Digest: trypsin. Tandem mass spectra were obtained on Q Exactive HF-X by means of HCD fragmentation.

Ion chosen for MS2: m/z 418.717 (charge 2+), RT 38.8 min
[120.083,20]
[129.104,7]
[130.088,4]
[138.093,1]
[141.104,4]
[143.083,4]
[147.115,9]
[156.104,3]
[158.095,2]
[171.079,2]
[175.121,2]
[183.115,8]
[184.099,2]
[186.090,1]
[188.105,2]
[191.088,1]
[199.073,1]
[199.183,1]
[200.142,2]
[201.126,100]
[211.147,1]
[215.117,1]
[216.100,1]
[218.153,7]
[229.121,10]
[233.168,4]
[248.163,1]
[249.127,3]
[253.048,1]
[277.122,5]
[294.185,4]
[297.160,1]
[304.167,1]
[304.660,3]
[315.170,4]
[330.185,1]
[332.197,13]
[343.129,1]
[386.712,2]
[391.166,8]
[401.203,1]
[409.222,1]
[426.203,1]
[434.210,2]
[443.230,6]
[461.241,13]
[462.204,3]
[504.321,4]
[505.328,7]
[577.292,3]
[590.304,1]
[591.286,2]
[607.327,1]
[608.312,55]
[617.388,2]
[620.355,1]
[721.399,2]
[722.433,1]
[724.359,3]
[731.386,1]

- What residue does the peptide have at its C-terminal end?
  K (lysine).

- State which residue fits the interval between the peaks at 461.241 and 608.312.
  The match is phenylalanine (F): gap 147.071, residue mass 147.068.

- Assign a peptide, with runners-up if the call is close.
  DLFENAK [99%]

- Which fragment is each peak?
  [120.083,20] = Imm-F
[129.104,7] = y1-H2O
[130.088,4] = y1-NH3
[138.093,1] = n/a
[141.104,4] = n/a
[143.083,4] = n/a
[147.115,9] = y1
[156.104,3] = n/a
[158.095,2] = internal NA-CO
[171.079,2] = n/a
[175.121,2] = n/a
[183.115,8] = n/a
[184.099,2] = n/a
[186.090,1] = internal NA
[188.105,2] = n/a
[191.088,1] = n/a
[199.073,1] = n/a
[199.183,1] = n/a
[200.142,2] = y2-H2O
[201.126,100] = a2
[211.147,1] = n/a
[215.117,1] = n/a
[216.100,1] = n/a
[218.153,7] = y2
[229.121,10] = b2
[233.168,4] = n/a
[248.163,1] = n/a
[249.127,3] = internal FE-CO
[253.048,1] = n/a
[277.122,5] = internal FE
[294.185,4] = n/a
[297.160,1] = n/a
[304.167,1] = n/a
[304.660,3] = y5^2
[315.170,4] = y3-NH3
[330.185,1] = n/a
[332.197,13] = y3
[343.129,1] = n/a
[386.712,2] = n/a
[391.166,8] = internal FEN
[401.203,1] = n/a
[409.222,1] = n/a
[426.203,1] = n/a
[434.210,2] = n/a
[443.230,6] = y4-H2O
[461.241,13] = y4
[462.204,3] = internal FENA
[504.321,4] = n/a
[505.328,7] = n/a
[577.292,3] = n/a
[590.304,1] = y5-H2O
[591.286,2] = y5-NH3
[607.327,1] = n/a
[608.312,55] = y5
[617.388,2] = n/a
[620.355,1] = n/a
[721.399,2] = y6
[722.433,1] = n/a
[724.359,3] = n/a
[731.386,1] = n/a

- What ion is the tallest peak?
  m/z 201.126 corresponds to a2, i.e. the first 2 residues (DL), charge 1+, minus CO.